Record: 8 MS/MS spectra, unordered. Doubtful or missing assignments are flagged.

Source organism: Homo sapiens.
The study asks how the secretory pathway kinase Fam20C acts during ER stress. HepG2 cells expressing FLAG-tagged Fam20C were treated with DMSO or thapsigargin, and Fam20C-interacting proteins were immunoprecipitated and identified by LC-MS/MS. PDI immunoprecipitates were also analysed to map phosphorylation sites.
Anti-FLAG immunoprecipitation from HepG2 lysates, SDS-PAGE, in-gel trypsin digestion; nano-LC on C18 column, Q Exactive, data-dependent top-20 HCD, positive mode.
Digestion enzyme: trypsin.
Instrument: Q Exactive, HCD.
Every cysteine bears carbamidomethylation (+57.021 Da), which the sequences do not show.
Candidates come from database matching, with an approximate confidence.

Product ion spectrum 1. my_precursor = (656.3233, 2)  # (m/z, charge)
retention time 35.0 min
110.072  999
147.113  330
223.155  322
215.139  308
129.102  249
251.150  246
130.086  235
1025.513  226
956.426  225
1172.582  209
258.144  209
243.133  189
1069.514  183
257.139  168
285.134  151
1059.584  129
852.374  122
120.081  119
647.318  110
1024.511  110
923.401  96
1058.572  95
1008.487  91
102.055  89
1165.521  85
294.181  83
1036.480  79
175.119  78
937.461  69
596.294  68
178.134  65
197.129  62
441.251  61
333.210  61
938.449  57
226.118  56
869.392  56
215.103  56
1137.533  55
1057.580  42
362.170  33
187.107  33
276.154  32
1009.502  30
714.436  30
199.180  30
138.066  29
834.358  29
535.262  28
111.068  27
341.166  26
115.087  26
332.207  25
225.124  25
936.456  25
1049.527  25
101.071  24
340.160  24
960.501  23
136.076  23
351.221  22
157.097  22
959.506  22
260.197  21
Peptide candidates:
- ELISNASDALEK, carrying a sodium ion in place of a proton (+21.982 Da) at an undetermined site: strong
Assigned peaks:
- y1, 147.113
- a2, 215.139
- y1-H2O, 129.102
- y1-NH3, 130.086
- y9, 956.426
- y2-H2O, 258.144
- b2, 243.133
- y10, 1069.514
- b8, 852.374
- prec-H2O++, 647.318
- b9, 923.401
- a10, 1008.487
- a1, 102.055
- b11, 1165.521
- b10, 1036.480
- y8, 869.392
- a11, 1137.533
- y2, 276.154
- b8-H2O, 834.358
- y10++, 535.262
- b2-H2O, 225.124

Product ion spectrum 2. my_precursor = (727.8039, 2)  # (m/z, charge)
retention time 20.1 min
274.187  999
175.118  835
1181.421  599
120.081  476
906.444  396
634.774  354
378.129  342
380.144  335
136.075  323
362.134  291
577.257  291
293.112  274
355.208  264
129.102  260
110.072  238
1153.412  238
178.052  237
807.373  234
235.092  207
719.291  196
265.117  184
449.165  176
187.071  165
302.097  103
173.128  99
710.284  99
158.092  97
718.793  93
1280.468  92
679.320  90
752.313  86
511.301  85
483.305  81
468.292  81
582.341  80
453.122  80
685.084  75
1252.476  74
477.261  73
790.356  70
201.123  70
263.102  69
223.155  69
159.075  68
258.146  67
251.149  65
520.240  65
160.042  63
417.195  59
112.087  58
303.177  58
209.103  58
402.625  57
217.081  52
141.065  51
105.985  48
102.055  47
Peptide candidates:
- GEDEEENNLEVR with a sodium ion in place of a proton (+21.982 Da); the site is not settled: very weak
Assigned peaks:
- y2, 274.187
- y1, 175.118
- b10, 1181.421
- y10++, 634.774
- y9++, 577.257
- prec-NH3++, 719.291
- b2, 187.071
- b3, 302.097
- y1-NH3, 158.092
- prec-H2O++, 718.793
- b4, 453.122
- a2, 159.075
- immonium R-NH3, 112.087
- immonium E, 102.055

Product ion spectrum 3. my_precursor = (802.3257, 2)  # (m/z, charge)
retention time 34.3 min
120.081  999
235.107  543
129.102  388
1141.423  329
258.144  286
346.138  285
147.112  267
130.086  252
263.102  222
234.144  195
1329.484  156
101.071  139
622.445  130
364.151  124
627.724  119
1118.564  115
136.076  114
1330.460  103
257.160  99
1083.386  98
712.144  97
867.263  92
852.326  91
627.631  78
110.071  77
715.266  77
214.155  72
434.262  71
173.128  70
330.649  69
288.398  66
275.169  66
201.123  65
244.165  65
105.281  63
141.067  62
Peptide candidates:
- DFTVSAMHGDMDQK and a sodium ion in place of a proton (+21.982 Da), position not fixed by the fragments: strong
Assigned peaks:
- immonium F, 120.081
- a2, 235.107
- y1-H2O, 129.102
- y10, 1141.423
- y2-NH3, 258.144
- b3-H2O, 346.138
- y1, 147.112
- y1-NH3, 130.086
- b2, 263.102
- b12, 1329.484
- immonium Q, 101.071
- b3, 364.151
- y2-H2O, 257.160
- y7, 852.326
- immonium H, 110.071
- y6, 715.266
- internal-TV-CO, 173.128
- y2, 275.169
- internal-TV, 201.123

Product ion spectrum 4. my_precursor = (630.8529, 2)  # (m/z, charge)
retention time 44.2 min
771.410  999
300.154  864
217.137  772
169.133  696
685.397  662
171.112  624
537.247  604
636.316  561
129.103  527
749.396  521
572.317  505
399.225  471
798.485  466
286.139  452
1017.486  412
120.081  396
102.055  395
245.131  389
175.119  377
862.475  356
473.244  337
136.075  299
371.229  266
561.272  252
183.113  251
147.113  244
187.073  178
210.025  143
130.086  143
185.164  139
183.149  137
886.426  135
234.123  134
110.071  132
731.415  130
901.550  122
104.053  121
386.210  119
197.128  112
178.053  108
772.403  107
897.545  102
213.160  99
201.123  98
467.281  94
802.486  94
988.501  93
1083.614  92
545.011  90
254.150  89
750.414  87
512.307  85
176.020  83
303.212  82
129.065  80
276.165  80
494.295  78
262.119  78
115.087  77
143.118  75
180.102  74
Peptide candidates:
- IGEVILVGGM[+15.9949]TR: very strong
Assigned peaks:
- b3, 300.154
- y7-CH4SO, 685.397
- b2, 171.112
- y5, 537.247
- y6, 636.316
- y7, 749.396
- y6-CH4SO, 572.317
- b4, 399.225
- y8-CH4SO, 798.485
- internal-GEV, 286.139
- immonium E, 102.055
- y1, 175.119
- y8, 862.475
- y5-CH4SO, 473.244
- a4, 371.229
- immonium M, 104.053
- y9-CH4SO, 897.545
- y11-CH4SO, 1083.614
- b5, 512.307
- y2, 276.165
- b5-H2O, 494.295
- a2, 143.118

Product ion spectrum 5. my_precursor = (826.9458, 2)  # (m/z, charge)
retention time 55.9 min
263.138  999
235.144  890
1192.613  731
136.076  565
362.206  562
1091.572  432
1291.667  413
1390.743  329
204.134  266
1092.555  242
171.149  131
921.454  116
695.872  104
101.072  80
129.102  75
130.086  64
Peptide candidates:
- YVVVTGITPTPLGEGK, carrying a sodium ion in place of a proton (+21.982 Da) at an undetermined site: weak
Assigned peaks:
- b2, 263.138
- a2, 235.144
- y12, 1192.613
- immonium Y, 136.076
- b3, 362.206
- y11, 1091.572
- y13, 1291.667
- y14, 1390.743
- y2, 204.134
- y9, 921.454
- y14++, 695.872
- y1-H2O, 129.102
- y1-NH3, 130.086

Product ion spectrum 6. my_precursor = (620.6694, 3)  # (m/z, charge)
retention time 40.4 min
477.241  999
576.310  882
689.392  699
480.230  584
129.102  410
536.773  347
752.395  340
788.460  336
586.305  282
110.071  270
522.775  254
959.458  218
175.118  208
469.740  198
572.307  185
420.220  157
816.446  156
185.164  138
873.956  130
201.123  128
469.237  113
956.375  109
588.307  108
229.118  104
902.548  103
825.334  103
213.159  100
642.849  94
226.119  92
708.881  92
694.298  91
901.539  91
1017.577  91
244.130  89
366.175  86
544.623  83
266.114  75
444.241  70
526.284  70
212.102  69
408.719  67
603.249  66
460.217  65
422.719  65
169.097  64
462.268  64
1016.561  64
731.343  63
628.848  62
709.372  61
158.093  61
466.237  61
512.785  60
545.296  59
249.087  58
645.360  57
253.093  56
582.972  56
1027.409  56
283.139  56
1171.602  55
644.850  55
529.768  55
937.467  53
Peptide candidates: unidentified

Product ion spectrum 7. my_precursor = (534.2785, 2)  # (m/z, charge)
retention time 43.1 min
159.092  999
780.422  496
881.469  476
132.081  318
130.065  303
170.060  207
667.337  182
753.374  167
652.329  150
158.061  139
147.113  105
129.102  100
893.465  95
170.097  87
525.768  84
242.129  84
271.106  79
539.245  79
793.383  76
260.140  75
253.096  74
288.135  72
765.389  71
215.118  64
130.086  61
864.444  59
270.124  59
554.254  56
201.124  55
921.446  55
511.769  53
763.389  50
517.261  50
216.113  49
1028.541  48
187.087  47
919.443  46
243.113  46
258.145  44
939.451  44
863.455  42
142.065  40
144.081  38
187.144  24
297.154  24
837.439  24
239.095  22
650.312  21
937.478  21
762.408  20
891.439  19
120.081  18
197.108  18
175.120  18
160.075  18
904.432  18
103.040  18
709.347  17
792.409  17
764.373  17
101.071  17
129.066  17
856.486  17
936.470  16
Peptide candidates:
- WTLLQEQK with a sodium ion in place of a proton (+21.982 Da) (unlocalised): strong
Assigned peaks:
- immonium W, 159.092
- y6, 780.422
- y7, 881.469
- y5, 667.337
- y1, 147.113
- y1-H2O, 129.102
- prec-NH3++, 525.768
- b6, 793.383
- a2, 260.140
- b2, 288.135
- a6, 765.389
- y1-NH3, 130.086
- y7-NH3, 864.444
- b2-H2O, 270.124
- y4, 554.254
- b7, 921.446
- y6-NH3, 763.389
- y2-NH3, 258.145
- y7-H2O, 863.455
- y5-NH3, 650.312
- y6-H2O, 762.408
- immonium Q, 101.071

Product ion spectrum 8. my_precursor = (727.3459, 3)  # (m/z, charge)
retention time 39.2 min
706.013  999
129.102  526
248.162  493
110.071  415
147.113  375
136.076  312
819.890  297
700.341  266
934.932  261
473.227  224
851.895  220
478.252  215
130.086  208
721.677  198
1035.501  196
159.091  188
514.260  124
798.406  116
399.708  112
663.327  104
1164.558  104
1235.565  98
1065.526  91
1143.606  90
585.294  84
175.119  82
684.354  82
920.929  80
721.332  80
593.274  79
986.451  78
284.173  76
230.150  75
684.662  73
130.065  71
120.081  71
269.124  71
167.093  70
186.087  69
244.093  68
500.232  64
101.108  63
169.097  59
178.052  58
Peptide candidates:
- ERVEAVNM[+15.9949]AEGIIHDTETK with a sodium ion in place of a proton (+21.982 Da); the site is not settled: strong
Assigned peaks:
- prec-CH4SO+++, 706.013
- y1-H2O, 129.102
- y2, 248.162
- immonium H, 110.071
- y1, 147.113
- b8++, 473.227
- b15++, 851.895
- y4, 478.252
- y1-NH3, 130.086
- prec-NH3+++, 721.677
- y9, 1035.501
- b4, 514.260
- b7, 798.406
- b7++, 399.708
- y10, 1164.558
- y11, 1235.565
- b5, 585.294
- b6, 684.354
- prec-H2O+++, 721.332
- b11-NH3++, 593.274
- y2-H2O, 230.150
- b2-NH3, 269.124
- b9-NH3++, 500.232
- immonium K, 101.108